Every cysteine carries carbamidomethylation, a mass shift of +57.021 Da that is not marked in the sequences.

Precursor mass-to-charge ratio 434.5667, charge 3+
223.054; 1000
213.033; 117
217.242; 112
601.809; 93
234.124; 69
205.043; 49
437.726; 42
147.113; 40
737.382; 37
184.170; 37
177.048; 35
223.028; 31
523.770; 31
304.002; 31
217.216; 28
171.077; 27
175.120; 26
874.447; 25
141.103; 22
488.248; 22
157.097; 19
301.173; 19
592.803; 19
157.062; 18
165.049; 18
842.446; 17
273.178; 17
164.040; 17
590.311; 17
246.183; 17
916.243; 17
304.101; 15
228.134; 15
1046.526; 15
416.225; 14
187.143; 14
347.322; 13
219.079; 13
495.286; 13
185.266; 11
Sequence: VGVATHFVQSEK (secure)
Modified residues: none
Explained intensity: 16%
Bond coverage: 8 of 11
Source protein: 3-hydroxyisobutyryl-CoA hydrolase, mitochondrial (hibch, Q58EB4)
Observed mass: 1300.678 Da
Order not fixed by the main ion series: V8-E11
Labelled peaks: {"147.113": "y1", "157.097": "b2", "437.726": "y7++", "488.248": "y8++", "523.770": "y9++", "590.311": "y5", "592.803": "y11-H2O++", "601.809": "y11++", "737.382": "y6", "874.447": "y7", "1046.526": "y9"}

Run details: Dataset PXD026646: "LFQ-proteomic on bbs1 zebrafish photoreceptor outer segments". The sample was obtained from Danio rerio. Experimental condition: material: photoreceptor outer segments (retina); genotype: bbs1 knockout; time: adult, 5 months; extract: sucrose gradient enriched outer segments. Proteins were cut into peptides with trypsin. Fragmentation was carried out by HCD, with Q Exactive HF as the instrument.